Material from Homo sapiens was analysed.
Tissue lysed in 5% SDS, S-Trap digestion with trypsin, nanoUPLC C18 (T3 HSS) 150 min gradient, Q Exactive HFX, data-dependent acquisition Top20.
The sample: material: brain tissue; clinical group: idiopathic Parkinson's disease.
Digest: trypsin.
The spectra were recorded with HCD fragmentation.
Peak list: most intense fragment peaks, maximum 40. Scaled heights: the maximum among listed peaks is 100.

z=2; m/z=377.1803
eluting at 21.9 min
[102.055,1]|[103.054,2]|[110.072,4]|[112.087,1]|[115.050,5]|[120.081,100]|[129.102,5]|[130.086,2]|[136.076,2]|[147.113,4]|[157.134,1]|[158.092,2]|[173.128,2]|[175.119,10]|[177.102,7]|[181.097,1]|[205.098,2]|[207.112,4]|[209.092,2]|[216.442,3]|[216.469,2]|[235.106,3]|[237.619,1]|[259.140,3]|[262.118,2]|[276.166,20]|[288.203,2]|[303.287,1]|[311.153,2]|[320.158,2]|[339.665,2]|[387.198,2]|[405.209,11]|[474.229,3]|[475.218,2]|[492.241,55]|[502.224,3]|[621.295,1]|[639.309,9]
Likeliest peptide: GGFSETR
Confidence: 99%
Formula: C31H48N10O12
Precursor mass error: +1.0 ppm
Matched intensity: 88%
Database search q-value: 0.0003
Organism: Homo sapiens
Observed mass: 752.346 Da
Order taken from the database: none
Assignments:
102.055,imm. E
112.087,imm. R-17
115.050,b2
120.081,imm. F
158.092,y1-17
175.119,y1
177.102,internal-GF-28
205.098,internal-GF
207.112,internal-FS-28
235.106,internal-FS
237.619,y4-18^2+
259.140,y2-17
262.118,b3
276.166,y2
311.153,y5-18^2+
320.158,y5^2+
339.665,y6-18^2+
387.198,y3-18
405.209,y3
474.229,y4-18
475.218,y4-17
492.241,y4
621.295,y5-18
639.309,y5